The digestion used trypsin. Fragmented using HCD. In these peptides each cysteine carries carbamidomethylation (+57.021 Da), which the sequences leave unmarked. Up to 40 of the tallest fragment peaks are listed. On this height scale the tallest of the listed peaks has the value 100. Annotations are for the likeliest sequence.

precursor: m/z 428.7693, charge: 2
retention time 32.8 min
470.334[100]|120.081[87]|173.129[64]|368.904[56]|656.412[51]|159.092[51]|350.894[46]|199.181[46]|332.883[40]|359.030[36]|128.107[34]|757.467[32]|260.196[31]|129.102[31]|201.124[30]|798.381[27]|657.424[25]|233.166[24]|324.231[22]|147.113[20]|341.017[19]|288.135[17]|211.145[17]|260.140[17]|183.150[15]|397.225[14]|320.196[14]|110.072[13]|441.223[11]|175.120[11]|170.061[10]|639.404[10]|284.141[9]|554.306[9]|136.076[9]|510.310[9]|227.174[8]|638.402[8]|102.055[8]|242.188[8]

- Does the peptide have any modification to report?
  The answer is no.

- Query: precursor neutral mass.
  The neutral mass is 855.524 Da, from (m/z − 1.00728) × 2.

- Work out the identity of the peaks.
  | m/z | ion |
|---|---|
| 147.113 | y1 +K |
| 260.196 | y2 +L |
| 470.334 | y4 +PI |
| 656.412 | y5 +W |
| 757.467 | y6 +T |
| 201.124 | b2 +VT |
| 129.102 | y1-H2O |
| 242.188 | y2-H2O |
| 320.196 | y5-NH3++ |
| 173.129 | a2 |
| 324.231 | int. PIL |
| 397.225 | int. WPI |
| 510.310 | int. WPIL |
| 159.092 | W immonium |

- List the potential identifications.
  - VTWPILK 0.99

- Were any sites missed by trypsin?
  There are none.

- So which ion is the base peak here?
  The peak at m/z 470.334 comes from y4, that is, the last 4 residues (PILK), charge 1+.

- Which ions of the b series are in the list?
  b2.